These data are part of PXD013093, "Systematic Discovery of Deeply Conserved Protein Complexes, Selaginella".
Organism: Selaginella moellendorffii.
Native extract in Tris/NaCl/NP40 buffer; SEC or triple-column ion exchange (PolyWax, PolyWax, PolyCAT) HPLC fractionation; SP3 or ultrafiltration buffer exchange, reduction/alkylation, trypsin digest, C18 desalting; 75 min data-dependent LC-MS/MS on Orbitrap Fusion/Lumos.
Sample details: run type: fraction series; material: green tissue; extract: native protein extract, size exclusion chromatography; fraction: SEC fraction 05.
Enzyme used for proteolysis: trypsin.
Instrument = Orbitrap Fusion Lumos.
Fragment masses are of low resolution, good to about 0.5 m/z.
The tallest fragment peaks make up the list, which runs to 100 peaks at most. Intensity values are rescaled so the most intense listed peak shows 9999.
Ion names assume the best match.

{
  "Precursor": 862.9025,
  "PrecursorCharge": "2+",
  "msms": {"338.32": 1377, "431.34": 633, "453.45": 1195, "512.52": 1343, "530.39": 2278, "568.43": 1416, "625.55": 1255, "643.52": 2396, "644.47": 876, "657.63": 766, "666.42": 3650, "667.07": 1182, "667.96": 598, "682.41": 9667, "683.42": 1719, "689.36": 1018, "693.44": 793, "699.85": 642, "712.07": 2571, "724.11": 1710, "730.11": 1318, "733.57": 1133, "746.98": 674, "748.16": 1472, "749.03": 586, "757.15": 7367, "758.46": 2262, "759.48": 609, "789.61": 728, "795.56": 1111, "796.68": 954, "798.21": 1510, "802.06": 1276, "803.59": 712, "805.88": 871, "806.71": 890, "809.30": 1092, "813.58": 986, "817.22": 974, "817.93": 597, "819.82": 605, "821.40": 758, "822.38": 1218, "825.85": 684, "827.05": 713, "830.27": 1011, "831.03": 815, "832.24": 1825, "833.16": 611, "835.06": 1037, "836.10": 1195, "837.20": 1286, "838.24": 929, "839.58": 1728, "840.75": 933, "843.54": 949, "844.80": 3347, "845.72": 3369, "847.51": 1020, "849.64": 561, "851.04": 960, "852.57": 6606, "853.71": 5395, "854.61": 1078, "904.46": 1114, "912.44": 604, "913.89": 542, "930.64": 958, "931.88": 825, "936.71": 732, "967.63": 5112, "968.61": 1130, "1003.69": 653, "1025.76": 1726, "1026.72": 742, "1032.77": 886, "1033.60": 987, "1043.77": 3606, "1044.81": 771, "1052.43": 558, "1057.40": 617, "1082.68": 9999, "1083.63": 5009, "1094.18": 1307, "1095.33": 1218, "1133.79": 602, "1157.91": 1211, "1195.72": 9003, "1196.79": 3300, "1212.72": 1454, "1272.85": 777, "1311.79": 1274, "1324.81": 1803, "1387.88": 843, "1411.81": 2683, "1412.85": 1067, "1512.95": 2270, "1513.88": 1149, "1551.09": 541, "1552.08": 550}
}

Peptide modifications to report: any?
Modifications to report: none.

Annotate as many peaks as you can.
y2 +YR 338.32
y3 +D 453.45
y4 +D 568.43
y5 +N 682.41
y6 +I 795.56
y7 +G 852.57
y8 +D 967.63
y9 +D 1082.68
y10 +I 1195.72
y11 +E 1324.81
y12 +S 1411.81
y13 +T 1512.95
y13^2+ 757.15
y14^2+ +V 806.71
b5 530.39
b6 +I 643.52
b7 +D 758.46
b9 +DG 930.64
b10 +I 1043.77
b11 +N 1157.91
b12 +D 1272.85
b13 +D 1387.88
b14 +Y 1551.09
b5-H2O 512.52
b6-H2O 625.55
b9-H2O 912.44
b10-H2O 1025.76
b6 13C 644.47
y5 13C 683.42
b7 13C 759.48
y8 13C 968.61
b10-H2O 13C 1026.72
b10 13C 1044.81
y9 13C 1083.63
y10 13C 1196.79
y12 13C 1412.85
y13 13C 1513.88
b14 13C 1552.08

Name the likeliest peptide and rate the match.
1. IVTSEIDDGINDDYR (confidence 99%)

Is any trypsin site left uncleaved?
No, none.

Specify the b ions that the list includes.
b5, b6, b7, b9, b10, b11, b12, b13 and b14.